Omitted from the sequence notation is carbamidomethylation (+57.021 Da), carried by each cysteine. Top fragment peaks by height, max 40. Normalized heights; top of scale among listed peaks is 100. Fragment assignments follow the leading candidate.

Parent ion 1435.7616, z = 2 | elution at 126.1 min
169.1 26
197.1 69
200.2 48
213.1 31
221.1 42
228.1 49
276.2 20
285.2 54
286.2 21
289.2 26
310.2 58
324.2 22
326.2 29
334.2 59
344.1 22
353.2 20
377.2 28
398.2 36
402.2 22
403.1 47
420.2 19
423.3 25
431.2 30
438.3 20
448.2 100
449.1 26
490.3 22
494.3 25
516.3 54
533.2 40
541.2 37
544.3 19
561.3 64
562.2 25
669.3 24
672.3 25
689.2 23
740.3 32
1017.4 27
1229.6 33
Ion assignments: 276.2 -> y2 +EK, 377.2 -> y3 +T, 490.3 -> y4 +L, 1017.4 -> y9, 1229.6 -> y11 +PD, 221.1 -> b2 +YG, 334.2 -> b3 +L, 448.2 -> b4 +N, 431.2 -> b4-NH3, 420.2 -> a4, 544.3 -> b5-NH3 or y5-NH3, 561.3 -> y5 or b5, 672.3 -> b6-NH3 or y6-NH3, 689.2 -> y6 or b6, 449.1 -> b4 isotope
Possible peptides:
1) YGLNIKPVILAADGSEPDLSQQALTEK	highly likely, 90%
Modifications: none; Elemental formula: C127H208N32O43; Calculated mass: 2869.5073 Da; Precursor error: +0.5 ppm; Share of listed intensity explained: 39%; Backbone bonds with an ion: 8 of 26; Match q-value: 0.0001; Precursor neutral mass: 2869.509 Da

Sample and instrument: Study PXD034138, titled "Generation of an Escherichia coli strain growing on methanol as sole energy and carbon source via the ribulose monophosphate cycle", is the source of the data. Sample origin: Escherichia coli. Recorded for this sample: material: cells. Proteins were proteolysed with trypsin. Instrument: Orbitrap Fusion Lumos. Fragment masses are of low resolution, good to about 0.5 m/z.